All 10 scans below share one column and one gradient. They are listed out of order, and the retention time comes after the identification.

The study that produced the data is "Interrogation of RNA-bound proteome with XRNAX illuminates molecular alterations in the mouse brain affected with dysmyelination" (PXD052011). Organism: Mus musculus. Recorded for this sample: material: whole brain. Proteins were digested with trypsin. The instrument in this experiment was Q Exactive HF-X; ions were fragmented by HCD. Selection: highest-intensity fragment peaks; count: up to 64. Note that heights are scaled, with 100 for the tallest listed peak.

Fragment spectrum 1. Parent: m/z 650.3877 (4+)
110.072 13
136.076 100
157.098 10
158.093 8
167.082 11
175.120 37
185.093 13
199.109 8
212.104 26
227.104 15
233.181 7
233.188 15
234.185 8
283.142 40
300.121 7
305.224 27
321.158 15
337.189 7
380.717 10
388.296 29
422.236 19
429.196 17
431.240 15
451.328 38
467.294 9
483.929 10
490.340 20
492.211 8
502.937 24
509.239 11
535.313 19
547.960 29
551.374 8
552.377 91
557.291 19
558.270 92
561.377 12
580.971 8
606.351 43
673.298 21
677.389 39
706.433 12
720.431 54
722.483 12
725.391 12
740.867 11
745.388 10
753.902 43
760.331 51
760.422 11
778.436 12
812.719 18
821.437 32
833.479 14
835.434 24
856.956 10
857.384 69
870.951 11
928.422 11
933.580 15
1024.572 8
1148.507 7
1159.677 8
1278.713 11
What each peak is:
m/z 283.142: internal PNA
m/z 451.328: y1
m/z 467.294: y6^2
m/z 509.239: internal PEPNA
m/z 535.313: b2
m/z 552.377: y2
m/z 561.377: internal AGK(+304.21)
m/z 606.351: b3
m/z 677.389: b4
m/z 720.431: b9^2
m/z 722.483: y4
m/z 760.422: b5-18
m/z 778.436: b5
m/z 833.479: b11^2
m/z 933.580: y6
m/z 1159.677: y8
Sequences that fit:
1) (+304.21)-TEAATTAGK(+304.21)PEPNAVTK(+304.21), probability 0.99
Retention time: 40.8 min

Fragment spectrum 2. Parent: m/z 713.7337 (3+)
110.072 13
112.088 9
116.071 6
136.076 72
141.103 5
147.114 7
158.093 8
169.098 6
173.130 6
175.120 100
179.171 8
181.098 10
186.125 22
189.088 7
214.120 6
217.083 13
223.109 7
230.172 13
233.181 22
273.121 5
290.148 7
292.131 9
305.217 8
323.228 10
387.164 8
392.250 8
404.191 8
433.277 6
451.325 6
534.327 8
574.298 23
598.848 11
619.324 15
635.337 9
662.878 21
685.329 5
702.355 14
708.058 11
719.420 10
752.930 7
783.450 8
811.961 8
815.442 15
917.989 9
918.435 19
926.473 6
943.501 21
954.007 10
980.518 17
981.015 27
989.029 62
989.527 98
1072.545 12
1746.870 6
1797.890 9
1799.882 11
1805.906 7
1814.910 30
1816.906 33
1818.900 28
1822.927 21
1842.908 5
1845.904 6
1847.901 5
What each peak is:
m/z 112.088: immonium R-17
m/z 158.093: y1-17
m/z 175.120: y1
m/z 273.121: y2-17
m/z 290.148: y2
m/z 305.217: cleaved tag
m/z 387.164: y3-17
m/z 392.250: b1
m/z 404.191: y3
m/z 534.327: b4^2
m/z 574.298: y5
m/z 598.848: b5^2
m/z 635.337: b3
m/z 662.878: b6^2
m/z 685.329: y6-17
m/z 702.355: y6
m/z 708.058: prec-17^3
m/z 719.420: b7^2
m/z 752.930: y10^2
m/z 783.450: b8^2
m/z 811.961: b9^2
m/z 815.442: y7
m/z 926.473: y8-17
m/z 943.501: y8
m/z 1072.545: y9
Sequences that fit:
1) (+304.21)-SNEK(+304.21)EQLQGLNDR, probability 0.99
Retention time: 38.3 min

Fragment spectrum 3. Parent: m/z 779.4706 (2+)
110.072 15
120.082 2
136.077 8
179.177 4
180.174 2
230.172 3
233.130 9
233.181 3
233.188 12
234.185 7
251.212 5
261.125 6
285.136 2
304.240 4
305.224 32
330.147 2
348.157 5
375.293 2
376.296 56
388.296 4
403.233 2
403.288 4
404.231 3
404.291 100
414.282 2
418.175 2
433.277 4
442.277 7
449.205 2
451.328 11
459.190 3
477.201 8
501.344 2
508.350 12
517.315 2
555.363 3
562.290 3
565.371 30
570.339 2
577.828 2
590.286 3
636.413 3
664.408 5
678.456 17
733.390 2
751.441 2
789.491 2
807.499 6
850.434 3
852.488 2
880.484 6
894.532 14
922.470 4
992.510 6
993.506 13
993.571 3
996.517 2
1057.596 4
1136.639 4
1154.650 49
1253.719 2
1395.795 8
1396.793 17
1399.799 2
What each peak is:
m/z 136.077: immonium Y
m/z 330.147: internal PYS-18
m/z 348.157: internal PYS
m/z 376.296: a1
m/z 404.291: b1
m/z 451.328: y1
m/z 477.201: internal PYSE
m/z 501.344: b2
m/z 508.350: y2
m/z 565.371: y3
m/z 577.828: y8^2
m/z 590.286: internal PYSEL
m/z 636.413: a3
m/z 664.408: b3
m/z 678.456: y4
m/z 751.441: b4
m/z 789.491: y5-18
m/z 807.499: y5
m/z 852.488: a5
m/z 880.484: b5
m/z 894.532: y6
m/z 993.571: b6
m/z 1057.596: y7
m/z 1136.639: y8-18
m/z 1154.650: y8
Sequences that fit:
1) (+304.21)-VPYSELGGK(+304.21), probability 0.99
Retention time: 52.5 min

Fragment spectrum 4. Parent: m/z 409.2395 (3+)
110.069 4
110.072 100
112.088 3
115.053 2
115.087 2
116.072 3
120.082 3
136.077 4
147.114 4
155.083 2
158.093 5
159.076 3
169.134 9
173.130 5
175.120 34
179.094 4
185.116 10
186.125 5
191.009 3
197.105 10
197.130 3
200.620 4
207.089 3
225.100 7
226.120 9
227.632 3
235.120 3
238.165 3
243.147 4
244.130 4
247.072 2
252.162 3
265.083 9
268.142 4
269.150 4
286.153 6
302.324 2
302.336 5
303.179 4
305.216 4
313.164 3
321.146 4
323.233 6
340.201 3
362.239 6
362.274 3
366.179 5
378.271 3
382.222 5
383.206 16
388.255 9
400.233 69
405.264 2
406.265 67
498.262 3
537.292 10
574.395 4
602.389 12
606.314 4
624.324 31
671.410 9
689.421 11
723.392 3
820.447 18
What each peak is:
m/z 110.072: immonium H
m/z 112.088: immonium R-17
m/z 158.093: y1-17
m/z 169.134: internal PV-28
m/z 175.120: y1
m/z 197.105: internal SH-28
m/z 197.130: internal PV
m/z 200.620: y3^2
m/z 207.089: internal SH-18
m/z 225.100: internal SH
m/z 226.120: internal PQ
m/z 235.120: internal HP
m/z 269.150: y4^2
m/z 286.153: y2-17
m/z 303.179: y2
m/z 305.216: cleaved tag
m/z 378.271: a1
m/z 382.222: y3-18
m/z 383.206: y3-17
m/z 400.233: y3
m/z 406.265: b1
m/z 537.292: y4
m/z 574.395: a3
m/z 602.389: b3
m/z 606.314: y5-18
m/z 624.324: y5
m/z 671.410: b4-18
m/z 689.421: b4
m/z 723.392: y6
m/z 820.447: y7
Sequences that fit:
1) (+304.21)-TPVSHPQR, probability 0.99
Retention time: 20.6 min

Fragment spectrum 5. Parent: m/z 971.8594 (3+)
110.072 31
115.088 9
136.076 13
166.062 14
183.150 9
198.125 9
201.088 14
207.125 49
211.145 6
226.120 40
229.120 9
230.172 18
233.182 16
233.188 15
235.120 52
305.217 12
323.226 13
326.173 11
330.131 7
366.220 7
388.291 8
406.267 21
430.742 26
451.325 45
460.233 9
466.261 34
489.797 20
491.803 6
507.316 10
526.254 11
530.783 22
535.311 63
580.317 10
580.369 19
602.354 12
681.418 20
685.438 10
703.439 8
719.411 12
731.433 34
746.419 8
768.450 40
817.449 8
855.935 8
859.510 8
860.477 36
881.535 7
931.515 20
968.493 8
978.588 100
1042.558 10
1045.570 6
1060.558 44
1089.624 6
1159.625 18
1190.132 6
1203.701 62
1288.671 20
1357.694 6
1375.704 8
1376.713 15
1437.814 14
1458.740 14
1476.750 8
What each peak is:
m/z 110.072: immonium H
m/z 183.150: internal PL-28
m/z 198.125: internal PQ-28
m/z 201.088: internal EA
m/z 207.125: internal PH-28
m/z 211.145: internal PL
m/z 226.120: internal PQ
m/z 229.120: internal VE
m/z 235.120: internal PH
m/z 305.217: cleaved tag
m/z 326.173: internal EPV
m/z 330.131: internal EAE
m/z 406.267: b1
m/z 451.325: y1
m/z 460.233: internal PHPQ
m/z 489.797: y6^2
m/z 507.316: a2
m/z 526.254: internal PVEAE
m/z 535.311: b2
m/z 580.369: y2
m/z 602.354: y8^2
m/z 681.418: y3
m/z 703.439: a4
m/z 719.411: y10^2
m/z 731.433: b4
m/z 768.450: y4
m/z 855.935: b13^2
m/z 860.477: b5
m/z 881.535: y5
m/z 931.515: b6
m/z 968.493: b15^2
m/z 978.588: y6
m/z 1060.558: b7
m/z 1089.624: y7-17
m/z 1159.625: b8
m/z 1190.132: y19^2
m/z 1203.701: y8
m/z 1288.671: b9
m/z 1357.694: b10-18
m/z 1375.704: b10
m/z 1437.814: y10
m/z 1458.740: b11-18
m/z 1476.750: b11
Sequences that fit:
1) (+304.21)-TEPVEAEVESTPHPQPLSTEK(+304.21), probability 0.99
Retention time: 49.4 min

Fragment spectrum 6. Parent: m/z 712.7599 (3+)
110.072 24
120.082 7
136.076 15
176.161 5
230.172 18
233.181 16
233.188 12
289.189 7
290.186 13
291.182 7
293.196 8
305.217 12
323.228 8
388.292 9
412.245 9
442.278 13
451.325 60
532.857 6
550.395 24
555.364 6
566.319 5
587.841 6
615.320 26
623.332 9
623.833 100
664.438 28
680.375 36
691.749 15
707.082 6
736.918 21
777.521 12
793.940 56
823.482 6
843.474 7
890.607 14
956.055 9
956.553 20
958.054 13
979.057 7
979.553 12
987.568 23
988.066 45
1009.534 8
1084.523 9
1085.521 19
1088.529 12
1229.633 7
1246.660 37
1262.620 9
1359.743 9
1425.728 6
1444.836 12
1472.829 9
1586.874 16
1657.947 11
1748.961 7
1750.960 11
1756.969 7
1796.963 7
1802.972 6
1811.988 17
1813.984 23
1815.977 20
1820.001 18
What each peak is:
m/z 110.072: immonium H
m/z 136.076: immonium Y
m/z 305.217: cleaved tag
m/z 412.245: b4-17^2
m/z 442.278: b1
m/z 451.325: y1
m/z 550.395: y2
m/z 555.364: b2
m/z 566.319: b6^2
m/z 615.320: b7-17^2
m/z 623.833: b7^2
m/z 664.438: y3
m/z 680.375: b8^2
m/z 707.082: prec-17^3
m/z 736.918: b9^2
m/z 777.521: y4
m/z 793.940: b10^2
m/z 823.482: b4-17
m/z 843.474: b11^2
m/z 890.607: y5
m/z 1229.633: b7-17
m/z 1246.660: b7
m/z 1359.743: b8
m/z 1444.836: a9
m/z 1472.829: b9
m/z 1586.874: b10
Sequences that fit:
1) (+304.21)-HLREYQDLLNVK(+304.21), probability 0.99
Retention time: 50.0 min

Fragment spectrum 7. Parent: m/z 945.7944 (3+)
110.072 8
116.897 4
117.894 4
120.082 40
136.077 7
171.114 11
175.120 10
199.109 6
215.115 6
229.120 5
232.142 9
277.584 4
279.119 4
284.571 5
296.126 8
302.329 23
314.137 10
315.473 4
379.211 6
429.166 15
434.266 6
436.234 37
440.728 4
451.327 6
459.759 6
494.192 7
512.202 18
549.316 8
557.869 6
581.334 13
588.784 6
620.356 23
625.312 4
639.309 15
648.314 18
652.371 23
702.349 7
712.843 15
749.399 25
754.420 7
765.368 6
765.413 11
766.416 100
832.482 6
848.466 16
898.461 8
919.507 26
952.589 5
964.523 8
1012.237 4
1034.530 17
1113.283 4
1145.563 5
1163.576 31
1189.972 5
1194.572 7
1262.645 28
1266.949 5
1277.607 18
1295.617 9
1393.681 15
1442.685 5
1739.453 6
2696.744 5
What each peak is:
m/z 120.082: immonium F
m/z 171.114: internal AV
m/z 175.120: y1
m/z 199.109: internal PT
m/z 215.115: y2-17
m/z 229.120: internal VE
m/z 232.142: y2
m/z 279.119: internal FM
m/z 296.126: internal PTD-18
m/z 314.137: internal PTD
m/z 379.211: y3
m/z 429.166: internal PTDD
m/z 436.234: y4
m/z 549.316: y5
m/z 581.334: b2
m/z 620.356: y6
m/z 652.371: b3
m/z 749.399: y7
m/z 766.416: b4
m/z 848.466: y8
m/z 919.507: y9
m/z 1034.530: y10
m/z 1145.563: y11-18
m/z 1163.576: y11
m/z 1194.572: b8
m/z 1262.645: y12
m/z 1277.607: b9-18
m/z 1295.617: b9
m/z 1393.681: y13
m/z 1442.685: b10
Sequences that fit:
1) (+304.21)-EFANPTDDTFMVEDAVEAIGFGR, probability 0.99
Retention time: 92.2 min

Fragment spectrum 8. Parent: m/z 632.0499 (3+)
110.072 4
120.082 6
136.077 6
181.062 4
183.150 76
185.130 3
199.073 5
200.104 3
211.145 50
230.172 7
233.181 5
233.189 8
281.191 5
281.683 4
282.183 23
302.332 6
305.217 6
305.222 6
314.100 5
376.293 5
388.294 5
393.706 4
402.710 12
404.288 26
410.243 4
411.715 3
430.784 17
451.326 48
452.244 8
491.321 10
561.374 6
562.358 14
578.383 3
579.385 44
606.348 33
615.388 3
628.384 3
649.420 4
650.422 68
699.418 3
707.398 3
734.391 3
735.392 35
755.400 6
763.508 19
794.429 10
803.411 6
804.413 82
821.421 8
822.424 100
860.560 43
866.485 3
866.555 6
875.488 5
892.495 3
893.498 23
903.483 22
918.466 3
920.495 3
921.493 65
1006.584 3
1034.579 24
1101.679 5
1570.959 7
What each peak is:
m/z 183.150: internal LP-28
m/z 185.130: internal LA
m/z 200.104: internal AQ
m/z 211.145: internal LP
m/z 281.683: y2-17^2
m/z 282.183: internal PLA
m/z 305.217: cleaved tag
m/z 376.293: a1
m/z 404.288: b1
m/z 410.243: internal PLAQ
m/z 430.784: y5^2
m/z 451.326: y1
m/z 491.321: b2
m/z 561.374: y2-18
m/z 562.358: y2-17
m/z 579.385: y2
m/z 606.348: b3
m/z 650.422: y3
m/z 707.398: a4
m/z 735.392: b4
m/z 763.508: y4
m/z 794.429: a5
m/z 804.413: b5-18
m/z 822.424: b5
m/z 860.560: y5
m/z 893.498: a6
m/z 903.483: b6-18
m/z 921.493: b6
m/z 1006.584: a7
m/z 1034.579: b7
Sequences that fit:
1) (+304.21)-VSDESVLPLAQK(+304.21), probability 0.99
Retention time: 61.6 min

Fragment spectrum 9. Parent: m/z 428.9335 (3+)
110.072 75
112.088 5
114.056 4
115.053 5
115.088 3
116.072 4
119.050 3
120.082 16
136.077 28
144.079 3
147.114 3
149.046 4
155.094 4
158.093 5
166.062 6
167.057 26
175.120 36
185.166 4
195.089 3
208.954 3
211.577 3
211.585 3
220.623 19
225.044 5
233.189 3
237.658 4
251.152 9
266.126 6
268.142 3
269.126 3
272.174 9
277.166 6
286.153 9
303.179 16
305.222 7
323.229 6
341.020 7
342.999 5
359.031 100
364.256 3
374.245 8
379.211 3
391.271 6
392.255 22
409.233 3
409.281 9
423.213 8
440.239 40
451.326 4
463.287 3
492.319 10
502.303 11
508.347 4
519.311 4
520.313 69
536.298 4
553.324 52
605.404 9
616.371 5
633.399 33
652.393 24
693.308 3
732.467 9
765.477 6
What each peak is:
m/z 110.072: immonium H
m/z 112.088: immonium R-17
m/z 158.093: y1-17
m/z 175.120: y1
m/z 220.623: y3^2
m/z 251.152: internal IH
m/z 266.126: internal HQ
m/z 277.166: y4^2
m/z 286.153: y2-17
m/z 303.179: y2
m/z 364.256: a1
m/z 379.211: internal IHQ
m/z 423.213: y3-17
m/z 440.239: y3
m/z 520.313: b2
m/z 536.298: y4-17
m/z 553.324: y4
m/z 605.404: a3
m/z 616.371: b3-17
m/z 633.399: b3
m/z 652.393: y5
m/z 732.467: b4
m/z 765.477: y6
Sequences that fit:
1) (+304.21)-SQLVIHQR, probability 0.99
Retention time: 31.0 min

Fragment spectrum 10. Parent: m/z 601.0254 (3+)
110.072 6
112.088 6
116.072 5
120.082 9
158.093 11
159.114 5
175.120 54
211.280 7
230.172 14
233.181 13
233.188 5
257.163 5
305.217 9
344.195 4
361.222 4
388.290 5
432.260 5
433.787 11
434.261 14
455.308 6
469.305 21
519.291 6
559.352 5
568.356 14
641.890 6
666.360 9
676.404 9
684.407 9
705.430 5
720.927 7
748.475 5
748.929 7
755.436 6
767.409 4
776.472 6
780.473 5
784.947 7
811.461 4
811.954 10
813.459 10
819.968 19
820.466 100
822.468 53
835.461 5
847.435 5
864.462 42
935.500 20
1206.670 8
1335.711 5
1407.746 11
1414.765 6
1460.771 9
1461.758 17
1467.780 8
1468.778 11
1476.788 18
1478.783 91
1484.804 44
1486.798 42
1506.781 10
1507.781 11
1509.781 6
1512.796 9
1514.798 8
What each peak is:
m/z 112.088: immonium R-17
m/z 120.082: immonium F
m/z 158.093: y1-17
m/z 175.120: y1
m/z 257.163: y2-17
m/z 305.217: cleaved tag
m/z 344.195: y3-17
m/z 361.222: y3
m/z 432.260: y4
m/z 433.787: b2^2
m/z 434.261: b1
m/z 469.305: b3^2
m/z 519.291: y5
m/z 559.352: b5-18^2
m/z 568.356: b5^2
m/z 641.890: b6^2
m/z 666.360: y6
m/z 676.404: b7-18^2
m/z 684.407: y10^2
m/z 720.927: b8^2
m/z 755.436: b9-18^2
m/z 767.409: y7
m/z 847.435: y8-17
m/z 864.462: y8
m/z 935.500: y9
Sequences that fit:
1) (+304.21)-EK(+304.21)APTFSASVR, probability 0.99
Retention time: 40.0 min